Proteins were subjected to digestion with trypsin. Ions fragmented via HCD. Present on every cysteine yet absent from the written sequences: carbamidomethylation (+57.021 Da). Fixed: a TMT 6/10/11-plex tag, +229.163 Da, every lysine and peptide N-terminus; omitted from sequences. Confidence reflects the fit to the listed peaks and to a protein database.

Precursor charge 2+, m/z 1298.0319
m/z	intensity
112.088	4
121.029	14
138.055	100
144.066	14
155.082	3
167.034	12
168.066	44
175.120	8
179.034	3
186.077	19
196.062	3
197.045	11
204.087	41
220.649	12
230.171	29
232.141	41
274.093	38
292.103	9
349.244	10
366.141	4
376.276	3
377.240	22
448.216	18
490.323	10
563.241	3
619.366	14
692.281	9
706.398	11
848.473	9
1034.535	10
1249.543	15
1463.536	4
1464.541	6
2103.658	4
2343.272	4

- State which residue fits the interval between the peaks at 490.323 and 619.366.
  The step is 129.043; glutamate (E) has residue mass 129.043 and matches it.

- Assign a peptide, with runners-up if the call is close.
  FLESAAADVS(ph)DEDEDEDTDGR (prob. 99%)

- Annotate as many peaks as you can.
  y1 +R (175.12), y2 +G (232.14), y4 +TD (448.22), y5 +D (563.24), y6 +E (692.28), b1 +F (377.24), b2 +L (490.32), b3 +E (619.37), b4 +S (706.40), b6 +AA (848.47), b8 +AD (1034.54), y13-H3PO4 (1463.54), a1 (349.24), imm. R-NH3 (112.09), intact tag (230.17), y13-H3PO4 isotope (1464.54)

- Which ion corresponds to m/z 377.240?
  m/z 377.240 = b1; the first residue (F), charge 1+.

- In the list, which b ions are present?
  b1, b2, b3, b4, b6 and b8.

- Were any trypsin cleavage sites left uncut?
  No, none.